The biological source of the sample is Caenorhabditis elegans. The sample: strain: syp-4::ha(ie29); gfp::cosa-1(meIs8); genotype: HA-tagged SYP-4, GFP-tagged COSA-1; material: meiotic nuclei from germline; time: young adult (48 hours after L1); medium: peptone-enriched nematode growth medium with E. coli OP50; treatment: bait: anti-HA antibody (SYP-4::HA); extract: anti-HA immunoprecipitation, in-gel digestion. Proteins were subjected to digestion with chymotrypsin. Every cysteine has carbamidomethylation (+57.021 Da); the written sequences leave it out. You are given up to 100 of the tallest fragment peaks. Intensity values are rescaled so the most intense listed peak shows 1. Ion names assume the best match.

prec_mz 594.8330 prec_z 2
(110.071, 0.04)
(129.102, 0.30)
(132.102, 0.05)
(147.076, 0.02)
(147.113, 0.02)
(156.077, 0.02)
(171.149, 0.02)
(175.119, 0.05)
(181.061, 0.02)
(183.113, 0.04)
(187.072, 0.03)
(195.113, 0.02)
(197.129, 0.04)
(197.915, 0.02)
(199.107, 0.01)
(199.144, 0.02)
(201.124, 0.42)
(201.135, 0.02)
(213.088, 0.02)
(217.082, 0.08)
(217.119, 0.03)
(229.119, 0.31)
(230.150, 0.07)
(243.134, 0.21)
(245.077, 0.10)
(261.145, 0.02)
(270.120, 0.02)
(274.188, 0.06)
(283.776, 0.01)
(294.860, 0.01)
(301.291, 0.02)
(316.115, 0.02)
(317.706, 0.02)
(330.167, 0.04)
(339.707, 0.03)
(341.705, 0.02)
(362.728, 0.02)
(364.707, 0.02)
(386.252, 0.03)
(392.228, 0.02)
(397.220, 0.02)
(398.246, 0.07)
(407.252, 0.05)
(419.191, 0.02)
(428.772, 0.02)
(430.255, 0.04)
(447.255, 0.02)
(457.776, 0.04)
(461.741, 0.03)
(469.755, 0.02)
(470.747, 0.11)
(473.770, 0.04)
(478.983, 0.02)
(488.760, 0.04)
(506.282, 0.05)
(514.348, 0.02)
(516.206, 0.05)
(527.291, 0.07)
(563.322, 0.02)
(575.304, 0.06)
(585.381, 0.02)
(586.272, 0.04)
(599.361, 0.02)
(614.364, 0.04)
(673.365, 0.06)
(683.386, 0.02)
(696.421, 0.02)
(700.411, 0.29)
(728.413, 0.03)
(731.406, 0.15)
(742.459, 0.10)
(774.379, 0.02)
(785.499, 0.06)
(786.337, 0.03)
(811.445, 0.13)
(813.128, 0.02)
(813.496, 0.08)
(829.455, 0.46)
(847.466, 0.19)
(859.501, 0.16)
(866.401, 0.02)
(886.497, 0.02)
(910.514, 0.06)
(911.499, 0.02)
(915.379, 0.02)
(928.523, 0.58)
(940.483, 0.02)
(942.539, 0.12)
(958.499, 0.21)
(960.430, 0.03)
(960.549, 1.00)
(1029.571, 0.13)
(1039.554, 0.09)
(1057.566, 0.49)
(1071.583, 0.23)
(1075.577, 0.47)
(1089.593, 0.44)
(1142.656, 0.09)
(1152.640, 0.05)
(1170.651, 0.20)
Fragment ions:
132.102  y1
261.145  y2
575.304  y5
731.406  y6
859.501  y7
430.255  y7²⁺
960.549  y8
1089.593  y9
229.119  b2
330.167  b3
614.364  b5
742.459  b6
813.496  b7
407.252  b7²⁺
928.523  b8
1057.566  b9
243.134  y2-H2O
942.539  y8-H2O
1071.583  y9-H2O
362.728  b6-H2O²⁺
398.246  b7-H2O²⁺
910.514  b8-H2O
911.499  b8-NH3
1039.554  b9-H2O
201.124  a2
785.499  a7
1029.571  a9
187.072  int. AD
217.082  int. DE-CO
230.150  int. TK
245.077  int. DE
316.115  int. ADE
386.252  int. TKR
514.348  int. TKRK
Plausible peptides: {"VETKRKADEL": "99%"}
Elemental formula: C50H89N15O18
Calculated mass: 1187.6510 Da
Mass error: +0.4 ppm
Share of listed intensity explained: 58%
Bonds covered: 9 of 9
From protein: RNA helicase (ddx-17, Q9XUW5)
Position in protein: 383-392
Residues the ladder does not order: none